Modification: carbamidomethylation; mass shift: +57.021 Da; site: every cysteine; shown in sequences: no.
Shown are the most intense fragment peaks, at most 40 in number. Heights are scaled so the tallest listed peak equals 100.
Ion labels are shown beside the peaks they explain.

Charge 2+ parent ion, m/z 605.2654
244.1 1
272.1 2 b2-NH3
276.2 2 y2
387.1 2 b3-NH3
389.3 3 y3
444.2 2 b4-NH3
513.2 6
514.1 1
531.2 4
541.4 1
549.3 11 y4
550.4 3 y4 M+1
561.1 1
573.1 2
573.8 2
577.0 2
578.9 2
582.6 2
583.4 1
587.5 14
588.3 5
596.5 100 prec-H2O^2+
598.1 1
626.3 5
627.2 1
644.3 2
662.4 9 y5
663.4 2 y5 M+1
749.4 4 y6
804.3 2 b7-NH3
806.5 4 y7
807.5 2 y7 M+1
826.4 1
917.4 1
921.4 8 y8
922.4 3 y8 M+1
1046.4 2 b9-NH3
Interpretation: QCN[+0.9840]GSLCLEK
Match confidence: almost certain
PTMs: deamidation on N3
Precursor error: -0.3 ppm

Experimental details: The sample: run type: standard; material: synthetic tryptic peptide pool. Instrument used: Orbitrap Fusion ETD. Fragmentation used: CID. Fragment tolerance: 0.5 m/z. These are synthetic peptides, not a digest.